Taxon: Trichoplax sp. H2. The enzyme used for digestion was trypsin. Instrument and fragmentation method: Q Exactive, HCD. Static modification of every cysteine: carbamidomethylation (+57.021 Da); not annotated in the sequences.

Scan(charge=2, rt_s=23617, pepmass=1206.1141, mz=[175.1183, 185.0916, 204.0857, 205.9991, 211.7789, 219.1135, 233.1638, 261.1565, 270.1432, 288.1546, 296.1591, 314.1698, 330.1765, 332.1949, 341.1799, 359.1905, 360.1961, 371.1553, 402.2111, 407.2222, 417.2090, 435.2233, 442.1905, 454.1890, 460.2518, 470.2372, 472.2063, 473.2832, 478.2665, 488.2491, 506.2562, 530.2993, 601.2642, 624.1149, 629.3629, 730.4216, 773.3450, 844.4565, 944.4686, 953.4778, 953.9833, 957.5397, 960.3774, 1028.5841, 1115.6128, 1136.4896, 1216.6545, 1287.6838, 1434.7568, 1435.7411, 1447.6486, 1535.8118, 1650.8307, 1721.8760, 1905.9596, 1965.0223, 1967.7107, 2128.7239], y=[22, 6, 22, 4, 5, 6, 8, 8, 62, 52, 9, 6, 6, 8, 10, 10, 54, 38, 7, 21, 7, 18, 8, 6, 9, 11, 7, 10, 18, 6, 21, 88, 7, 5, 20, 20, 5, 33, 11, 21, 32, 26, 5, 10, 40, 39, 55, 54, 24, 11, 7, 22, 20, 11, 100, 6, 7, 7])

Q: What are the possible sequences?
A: SSLFAPSADTFATSALNTVGIANR - secure

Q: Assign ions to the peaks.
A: {"175.1183": "y1", "185.0916": "internal PS", "233.1638": "internal LF-CO", "261.1565": "internal LF", "270.1432": "b3-H2O", "288.1546": "b3", "332.1949": "internal LFA", "360.1961": "y3", "371.1553": "internal PSAD", "407.2222": "a4", "417.2090": "b4-H2O", "435.2233": "b4", "473.2832": "y4", "488.2491": "b5-H2O", "506.2562": "b5", "530.2993": "y5", "629.3629": "y6", "730.4216": "y7", "844.4565": "y8", "944.4686": "y19-H2O 2+", "953.4778": "y19 2+", "953.9833": "y19 2+ isotope", "957.5397": "y9", "1028.5841": "y10", "1115.6128": "y11", "1216.6545": "y12", "1287.6838": "y13", "1434.7568": "y14", "1535.8118": "y15", "1650.8307": "y16", "1721.8760": "y17", "1905.9596": "y19"}

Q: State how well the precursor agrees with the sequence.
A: Theory gives m/z 1206.1137; the error is then +0.3 ppm.

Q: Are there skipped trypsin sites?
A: None.

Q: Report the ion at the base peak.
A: m/z: 1905.9596 | Ion: y19 | Description: the last 19 residues (PSADTFATSALNTVGIANR), charge 1+